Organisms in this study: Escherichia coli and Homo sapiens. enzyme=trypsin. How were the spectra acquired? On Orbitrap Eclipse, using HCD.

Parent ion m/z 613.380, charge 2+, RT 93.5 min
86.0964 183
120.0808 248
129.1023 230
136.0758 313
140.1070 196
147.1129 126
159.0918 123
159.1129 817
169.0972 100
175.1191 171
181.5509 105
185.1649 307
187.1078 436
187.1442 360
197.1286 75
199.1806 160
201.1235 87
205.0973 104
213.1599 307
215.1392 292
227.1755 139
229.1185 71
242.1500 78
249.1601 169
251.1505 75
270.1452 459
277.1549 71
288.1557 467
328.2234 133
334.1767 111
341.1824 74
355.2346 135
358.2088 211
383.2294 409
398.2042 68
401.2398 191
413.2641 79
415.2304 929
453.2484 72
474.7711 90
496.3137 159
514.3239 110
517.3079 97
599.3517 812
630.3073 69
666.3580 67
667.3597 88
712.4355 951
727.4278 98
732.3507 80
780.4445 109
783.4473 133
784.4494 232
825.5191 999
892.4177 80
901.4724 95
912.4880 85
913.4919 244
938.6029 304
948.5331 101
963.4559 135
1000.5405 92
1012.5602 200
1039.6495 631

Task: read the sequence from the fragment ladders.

Neutral mass 1224.745 Da (precursor m/z 613.380, 2+).

y series, reading in from the C-terminus, initial value water plus a proton (19.018):
y1 147.1129: +128.0951 = K
y3 358.2088: +211.0959 = a gap, perhaps N + P
y4 415.2304: +57.0216 = G
y ion 599.3517: +184.1213 = a gap, perhaps A + L/I
y ion 712.4355: +113.0838 = L/I
y ion 825.5191: +113.0836 = L/I
y ion 938.6029: +113.0838 = L/I
y ion 1039.6495: +101.0466 = T
Subtract the last y ion from the whole peptide (MH+): 186.10 = a gap, perhaps S + V

b series, read from the N-terminus, beginning at a proton (1.007):
b2 187.1078: +186.1005 = a gap, perhaps S + V
b3 288.1557: +101.0479 = T
b4 401.2398: +113.0841 = L/I
b5 514.3239: +113.0841 = L/I

Together the steps give <186.1005>TLLL<184.1213>G<211.0959>K, with each open stretch written as its mass. Each L may be isoleucine.

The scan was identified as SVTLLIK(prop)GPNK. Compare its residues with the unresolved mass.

- SV: calculated 186.100, observed 186.1005
- K(prop): calculated 184.121, observed 184.1213
- PN: calculated 211.096, observed 211.0959
Calculated mass 1224.744 Da; observed 1224.745 Da.

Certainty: strong
Labelled peaks: y7 = 825.5191 | y6 = 712.4355 | y4 = 415.2304 | a2 = 159.1129 | y5 = 599.3517 | y9 = 1039.6495 | b3 = 288.1557 | b3-H2O = 270.1452 | b2 = 187.1078 | b4-H2O = 383.2294 | int(TL-CO) = 187.1442 | y8 = 938.6029 | int(TL) = 215.1392 | y1-H2O = 129.1023 | y3 = 358.2088 | b4 = 401.2398 | imm L/I = 86.0964 | int(LL-CO) = 199.1806 | b5-H2O = 496.3137 | int(LL) = 227.1755 | int(IK(prop)G) = 355.2346 | int(TLL) = 328.2234 | y1 = 147.1129 | b5 = 514.3239 | b2-H2O = 169.0972 | int(VT) = 201.1235 | y7^2+ = 413.2641 | int(K(prop)G) = 242.1500 | int(TL-H2O) = 197.1286 | y3-NH3 = 341.1824 | int(K(prop)GPN) = 453.2484 | y4-NH3 = 398.2042